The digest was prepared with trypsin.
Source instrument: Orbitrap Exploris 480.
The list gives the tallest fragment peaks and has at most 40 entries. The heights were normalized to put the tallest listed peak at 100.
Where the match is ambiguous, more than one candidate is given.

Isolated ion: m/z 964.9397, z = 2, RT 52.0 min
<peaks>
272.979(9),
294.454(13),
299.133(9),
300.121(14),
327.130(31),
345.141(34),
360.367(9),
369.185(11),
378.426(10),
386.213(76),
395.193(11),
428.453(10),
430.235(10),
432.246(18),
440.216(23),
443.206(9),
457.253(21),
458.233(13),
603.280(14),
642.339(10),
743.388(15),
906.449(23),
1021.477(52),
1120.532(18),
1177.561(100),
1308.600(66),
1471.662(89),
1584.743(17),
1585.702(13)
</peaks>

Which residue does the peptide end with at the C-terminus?
Arginine, symbol R.

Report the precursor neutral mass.
Result 1927.865 Da; calc: (m/z − 1.00728) × 2.

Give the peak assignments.
386.213 y4
457.253 y5 +A
642.339 y7 +NA
743.388 y8 +T
906.449 y9 +Y
1021.477 y10 +D
1120.532 y11 +V
1177.561 y12 +G
1308.600 y13 +M
1471.662 y14 +Y
1584.743 y15 +I
345.141 b4
458.233 b5 +I
369.185 y4-NH3
327.130 b4-H2O
440.216 b5-H2O
603.280 b6-H2O

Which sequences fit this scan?
ADGTIYMGVDYTNAAPGGR (confident)

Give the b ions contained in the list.
b4 and b5.

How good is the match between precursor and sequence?
The calculated m/z comes out at 964.9440, for an error of -4.4 ppm.

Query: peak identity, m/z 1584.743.
m/z: 1584.743 | Ion: y15 | Description: the last 15 residues (IYMGVDYTNAAPGGR), charge 1+

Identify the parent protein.
endo-1,3(4)-beta-glucanase (AO090003000825, Q2UKF8, Aspergillus oryzae), residues 191 to 209.